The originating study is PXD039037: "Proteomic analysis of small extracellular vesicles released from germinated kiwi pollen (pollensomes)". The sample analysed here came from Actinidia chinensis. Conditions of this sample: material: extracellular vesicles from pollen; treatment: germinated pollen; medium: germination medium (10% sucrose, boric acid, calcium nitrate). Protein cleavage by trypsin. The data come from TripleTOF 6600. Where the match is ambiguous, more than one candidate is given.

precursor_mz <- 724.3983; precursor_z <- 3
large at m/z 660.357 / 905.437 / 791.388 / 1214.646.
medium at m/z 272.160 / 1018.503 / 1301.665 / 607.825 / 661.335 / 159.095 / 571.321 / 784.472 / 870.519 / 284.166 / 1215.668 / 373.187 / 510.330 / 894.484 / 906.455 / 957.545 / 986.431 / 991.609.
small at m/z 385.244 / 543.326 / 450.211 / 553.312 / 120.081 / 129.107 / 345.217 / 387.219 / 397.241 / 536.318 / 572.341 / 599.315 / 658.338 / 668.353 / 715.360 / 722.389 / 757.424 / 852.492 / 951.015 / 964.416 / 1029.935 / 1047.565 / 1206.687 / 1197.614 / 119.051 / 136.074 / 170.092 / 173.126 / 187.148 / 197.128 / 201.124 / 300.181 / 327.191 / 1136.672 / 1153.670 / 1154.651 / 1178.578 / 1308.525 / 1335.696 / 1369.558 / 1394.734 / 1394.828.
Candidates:
1. SALLWSVLSPVLNMPISESK, probability 99%
Modifications: none
Theoretical neutral mass: 2170.1708 Da
Backbone bonds with an ion: 11 of 19
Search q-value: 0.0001
Protein's organism: Actinidia chinensis
Measured neutral mass: 2170.173 Da
What each peak is:
660.357 y_6
905.437 y_8
791.388 y_7
1214.646 y_11
272.160 b_3
1018.503 y_9
1301.665 y_12
607.825 y_11^2+
159.095 imm(W)
571.321 b_5
870.519 b_8
373.187 int WSV
957.545 b_9
385.244 b_4
543.326 a_5
450.211 y_4
553.312 b_5-H2O
397.241 int VLSP
599.315 y_11-NH3^2+
757.424 b_7
852.492 b_8-H2O
1197.614 y_11-NH3
197.128 int PV
201.124 int LS
1153.670 b_11